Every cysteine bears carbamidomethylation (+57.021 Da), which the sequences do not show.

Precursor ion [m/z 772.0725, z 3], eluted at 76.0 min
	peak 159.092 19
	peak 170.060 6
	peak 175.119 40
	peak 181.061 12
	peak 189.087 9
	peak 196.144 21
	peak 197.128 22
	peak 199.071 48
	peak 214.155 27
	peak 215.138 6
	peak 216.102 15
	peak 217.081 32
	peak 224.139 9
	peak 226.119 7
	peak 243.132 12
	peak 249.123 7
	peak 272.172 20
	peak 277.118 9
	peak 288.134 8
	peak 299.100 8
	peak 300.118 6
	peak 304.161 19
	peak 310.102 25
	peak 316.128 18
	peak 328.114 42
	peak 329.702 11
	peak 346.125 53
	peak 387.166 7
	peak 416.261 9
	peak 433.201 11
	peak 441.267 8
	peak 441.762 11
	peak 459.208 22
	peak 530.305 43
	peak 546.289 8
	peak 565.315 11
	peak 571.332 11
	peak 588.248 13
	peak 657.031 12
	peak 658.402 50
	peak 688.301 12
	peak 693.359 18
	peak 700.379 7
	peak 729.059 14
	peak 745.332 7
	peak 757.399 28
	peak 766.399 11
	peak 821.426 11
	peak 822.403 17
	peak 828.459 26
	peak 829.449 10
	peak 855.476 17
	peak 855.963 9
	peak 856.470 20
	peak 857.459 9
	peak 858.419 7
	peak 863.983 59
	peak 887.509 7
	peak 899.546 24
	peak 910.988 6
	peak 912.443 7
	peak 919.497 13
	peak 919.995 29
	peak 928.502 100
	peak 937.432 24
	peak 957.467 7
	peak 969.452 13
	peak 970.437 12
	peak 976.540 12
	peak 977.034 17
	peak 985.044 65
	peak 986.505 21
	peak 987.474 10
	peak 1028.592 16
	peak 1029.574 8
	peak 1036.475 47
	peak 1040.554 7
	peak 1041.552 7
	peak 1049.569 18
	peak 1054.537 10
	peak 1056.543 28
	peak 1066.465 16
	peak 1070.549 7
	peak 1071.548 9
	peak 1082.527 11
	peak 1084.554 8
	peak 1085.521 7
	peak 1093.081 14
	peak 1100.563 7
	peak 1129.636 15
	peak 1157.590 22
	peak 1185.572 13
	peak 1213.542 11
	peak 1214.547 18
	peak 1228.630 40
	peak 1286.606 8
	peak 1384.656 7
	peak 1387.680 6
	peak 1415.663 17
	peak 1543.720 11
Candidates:
- (+42.01)-SSELEALRQETEQLKNQIR: 0.99
Precursor mass error: +1.4 ppm; Matched intensity: 55%; Backbone bonds with an ion: 15 of 18; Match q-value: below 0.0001; Source protein: Guanine nucleotide-binding protein subunit beta (DPMN_124226, A0A9D4GV91); Organism: Dreissena polymorpha; Order not fixed by the main ion series: L7-Q9, Q17-I18
Peak labels: 175.119 = y1, 189.087 = a2, 199.071 = b2-18, 215.138 = int(EL-28), 217.081 = b2, 243.132 = int(EL), 328.114 = b3-18, 329.702 = y5^2, 346.125 = b3, 416.261 = y3, 441.762 = y7-17^2, 459.208 = b4, 530.305 = y4, 565.315 = y9^2, 588.248 = b5, 657.031 = y16^3, 658.402 = y5, 729.059 = y18^3, 766.399 = precursor-17^3, 828.459 = y13^2, 855.476 = y14-17^2, 863.983 = y14^2, 899.546 = y7, 919.497 = y15-18^2, 919.995 = y15-17^2, 928.502 = y15^2, 976.540 = y16-17^2, 977.034 = y16-17^2 iso1, 985.044 = y16^2, 1028.592 = y8, 1040.554 = y17-18^2, 1049.569 = y17^2, 1056.543 = b9, 1070.549 = b18^2, 1084.554 = y18-17^2, 1093.081 = y18^2, 1129.636 = y9, 1185.572 = b10, 1286.606 = b11, 1415.663 = b12, 1543.720 = b13

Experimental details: Taxon: Dreissena polymorpha. Protein cleavage by trypsin. Data acquired on Q Exactive.